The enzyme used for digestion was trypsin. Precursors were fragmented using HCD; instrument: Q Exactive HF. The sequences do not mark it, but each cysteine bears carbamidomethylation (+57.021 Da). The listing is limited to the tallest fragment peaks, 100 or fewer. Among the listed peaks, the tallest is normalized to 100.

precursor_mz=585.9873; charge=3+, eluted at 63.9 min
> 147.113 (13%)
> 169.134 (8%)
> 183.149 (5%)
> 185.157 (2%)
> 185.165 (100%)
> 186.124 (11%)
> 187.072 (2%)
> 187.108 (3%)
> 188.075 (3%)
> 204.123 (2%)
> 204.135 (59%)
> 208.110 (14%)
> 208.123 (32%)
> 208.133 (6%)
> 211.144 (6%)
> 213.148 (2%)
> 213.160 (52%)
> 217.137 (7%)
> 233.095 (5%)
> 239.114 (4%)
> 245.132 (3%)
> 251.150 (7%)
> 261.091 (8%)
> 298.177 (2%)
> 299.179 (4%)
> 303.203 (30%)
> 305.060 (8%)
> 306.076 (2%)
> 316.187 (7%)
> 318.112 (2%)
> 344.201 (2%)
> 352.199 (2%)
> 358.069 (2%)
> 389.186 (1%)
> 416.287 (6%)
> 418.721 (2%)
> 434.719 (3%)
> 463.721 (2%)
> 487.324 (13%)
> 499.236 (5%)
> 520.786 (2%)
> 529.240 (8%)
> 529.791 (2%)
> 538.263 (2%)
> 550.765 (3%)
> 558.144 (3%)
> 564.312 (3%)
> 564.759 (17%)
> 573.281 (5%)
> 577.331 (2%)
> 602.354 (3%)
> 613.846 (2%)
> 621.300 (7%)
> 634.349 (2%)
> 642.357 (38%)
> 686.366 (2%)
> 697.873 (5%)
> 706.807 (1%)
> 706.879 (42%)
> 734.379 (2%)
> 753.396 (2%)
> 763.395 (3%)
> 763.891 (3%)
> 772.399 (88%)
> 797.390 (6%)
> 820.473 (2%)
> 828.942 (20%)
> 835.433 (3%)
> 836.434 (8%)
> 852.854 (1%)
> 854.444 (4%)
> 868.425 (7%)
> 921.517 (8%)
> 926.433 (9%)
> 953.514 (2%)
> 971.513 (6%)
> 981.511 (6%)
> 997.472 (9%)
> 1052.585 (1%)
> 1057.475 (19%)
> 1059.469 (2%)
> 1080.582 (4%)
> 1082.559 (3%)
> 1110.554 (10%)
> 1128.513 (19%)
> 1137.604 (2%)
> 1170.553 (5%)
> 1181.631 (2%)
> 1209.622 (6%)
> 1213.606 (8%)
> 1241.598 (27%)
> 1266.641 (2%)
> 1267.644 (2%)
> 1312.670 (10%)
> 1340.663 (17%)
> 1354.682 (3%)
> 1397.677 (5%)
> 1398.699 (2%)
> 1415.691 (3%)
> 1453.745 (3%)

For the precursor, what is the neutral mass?
1754.940 Da, which is the difference m/z − 1.00728 multiplied by 3.

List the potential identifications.
VLMEGVRPSNADALVGK [0.99]

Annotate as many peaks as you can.
185.165 = a2; 772.399 = y15^2+; 204.135 = y2; 213.160 = b2; 706.879 = y14^2+; 642.357 = y13^2+; 303.203 = y3; 828.942 = y16^2+; 1340.663 = b13; 487.324 = y5; 147.113 = y1; 186.124 = y2-H2O; 1312.670 = a13; 261.091 = internal ME; 217.137 = internal LM-CO; 416.287 = y4; 971.513 = y10; 233.095 = internal ME-CO; 697.873 = y14-H2O^2+; 763.891 = y15-NH3^2+; 602.354 = y6; 187.108 = y2-NH3; 1453.745 = b14; 245.132 = internal LM; 763.395 = y15-H2O^2+; 564.312 = y11^2+; 613.846 = y12^2+; 344.201 = b3; 318.112 = internal MEG; 187.072 = internal EG; 953.514 = y10-H2O

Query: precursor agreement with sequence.
The computed m/z is 585.9856; the error is therefore +2.9 ppm.